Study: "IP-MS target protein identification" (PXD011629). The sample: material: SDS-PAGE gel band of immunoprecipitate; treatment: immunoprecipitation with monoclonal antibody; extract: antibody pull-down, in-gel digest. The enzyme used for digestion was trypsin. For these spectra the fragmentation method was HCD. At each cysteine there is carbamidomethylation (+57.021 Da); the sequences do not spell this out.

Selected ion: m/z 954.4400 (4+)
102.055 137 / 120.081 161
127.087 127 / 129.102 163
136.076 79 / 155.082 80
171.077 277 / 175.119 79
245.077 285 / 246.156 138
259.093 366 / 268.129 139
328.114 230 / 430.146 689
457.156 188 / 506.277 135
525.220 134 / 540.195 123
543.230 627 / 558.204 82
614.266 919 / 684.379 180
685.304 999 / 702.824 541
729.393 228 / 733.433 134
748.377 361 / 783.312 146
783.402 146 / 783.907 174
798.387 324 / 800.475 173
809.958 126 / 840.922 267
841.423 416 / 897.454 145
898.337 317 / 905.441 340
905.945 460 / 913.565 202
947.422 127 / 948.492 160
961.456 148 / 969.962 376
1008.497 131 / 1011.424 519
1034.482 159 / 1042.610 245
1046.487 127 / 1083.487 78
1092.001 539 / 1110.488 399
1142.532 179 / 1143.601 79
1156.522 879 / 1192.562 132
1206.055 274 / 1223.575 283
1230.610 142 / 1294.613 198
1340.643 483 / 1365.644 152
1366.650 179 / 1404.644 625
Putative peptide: RAFLQAILEHEEQDEEEDEVPDDETVNQM(+15.99)IAR, very high
Formula: C159H248N44O63S; Calculated monoisotopic mass: 3813.7276 Da; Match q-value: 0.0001; Measured neutral mass: 3813.731 Da
Annotated peaks: 1156.522: b19²⁺, 1404.644: y12, 702.824: y12²⁺, 1092.001: b18²⁺, 1340.643: y12-CH4SO, 905.945: b15²⁺ isotope, 841.423: b14²⁺ isotope, 969.962: b16²⁺, 748.377: y6, 905.441: b15²⁺, 1206.055: b20²⁺, 840.922: b14²⁺, 1042.610: b9, 328.114: int(PDD), 913.565: b8, 457.156: int(PDDE), 684.379: y6-CH4SO, 783.907: b13²⁺ isotope, 800.475: b7, 120.081: imm(F), 948.492: y8, 1034.482: b17²⁺, 961.456: b16-NH3²⁺, 783.402: b13²⁺, 246.156: y2, 102.055: imm(E), 506.277: y4, 1192.562: y10, 558.204: int(PDDET), 175.119: y1, 1083.487: b18-NH3²⁺